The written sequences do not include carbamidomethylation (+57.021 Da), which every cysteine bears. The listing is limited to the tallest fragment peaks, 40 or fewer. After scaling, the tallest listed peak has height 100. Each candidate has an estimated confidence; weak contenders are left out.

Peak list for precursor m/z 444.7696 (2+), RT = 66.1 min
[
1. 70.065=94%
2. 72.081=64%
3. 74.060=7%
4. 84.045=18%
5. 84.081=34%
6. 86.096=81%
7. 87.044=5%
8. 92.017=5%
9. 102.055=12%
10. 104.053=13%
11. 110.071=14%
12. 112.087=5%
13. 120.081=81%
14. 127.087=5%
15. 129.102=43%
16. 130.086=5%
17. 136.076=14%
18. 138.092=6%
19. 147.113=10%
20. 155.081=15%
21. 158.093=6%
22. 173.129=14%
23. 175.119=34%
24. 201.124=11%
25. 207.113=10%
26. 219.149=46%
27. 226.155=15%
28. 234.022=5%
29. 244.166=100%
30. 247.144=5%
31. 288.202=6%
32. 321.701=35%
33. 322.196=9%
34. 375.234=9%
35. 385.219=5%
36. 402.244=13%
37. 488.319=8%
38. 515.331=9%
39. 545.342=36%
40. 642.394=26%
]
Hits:
1. VFPGLSIR	99%
Modifications: none | Elemental formula: C42H69N11O10 | Mass error: +2.0 ppm | Intensity explained: 62% | Backbone bonds with an ion: 6 of 7 | Protein match: DEAH-box RNA/DNA helicase, putative (BN1205_009850, B9QI34) | Species: Toxoplasma gondii | Measured neutral mass: 887.525 Da
Annotation:
[
1. 70.065=94% imm(P)
2. 72.081=64% imm(V)
3. 74.060=7% n/a
4. 84.045=18% n/a
5. 84.081=34% n/a
6. 86.096=81% imm(L/I)
7. 87.044=5% n/a
8. 92.017=5% n/a
9. 102.055=12% n/a
10. 104.053=13% n/a
11. 110.071=14% n/a
12. 112.087=5% imm(R-NH3)
13. 120.081=81% imm(F)
14. 127.087=5% int. PG-CO
15. 129.102=43% n/a
16. 130.086=5% n/a
17. 136.076=14% n/a
18. 138.092=6% n/a
19. 147.113=10% n/a
20. 155.081=15% int. PG
21. 158.093=6% y1-NH3+
22. 173.129=14% int. LS-CO
23. 175.119=34% y1+
24. 201.124=11% int. LS
25. 207.113=10% n/a
26. 219.149=46% a2+
27. 226.155=15% n/a
28. 234.022=5% n/a
29. 244.166=100% n/a
30. 247.144=5% b2+
31. 288.202=6% y2+
32. 321.701=35% y6++
33. 322.196=9% n/a
34. 375.234=9% y3+
35. 385.219=5% n/a
36. 402.244=13% n/a
37. 488.319=8% y4+
38. 515.331=9% n/a
39. 545.342=36% y5+
40. 642.394=26% y6+
]

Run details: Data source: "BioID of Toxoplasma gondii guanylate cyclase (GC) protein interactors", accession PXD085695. Material from Toxoplasma gondii RH was analysed. Tachyzoites grown in HFF with 160 µM biotin for 18 h, lysed in RIPA; streptavidin magnetic bead capture, stringent washes, on-bead trypsin digestion; nanoLC-MS/MS on CSH C18 (2 h gradient), Q Exactive HF. Sample details: strain: RH; material: tachyzoites (purified from human foreskin fibroblasts); treatment: biotin 160 µM; time: 18 h; medium: D10 medium on human foreskin fibroblasts; extract: streptavidin pull-down of biotinylated proteins, on-bead trypsin digest. Digestion enzyme: trypsin.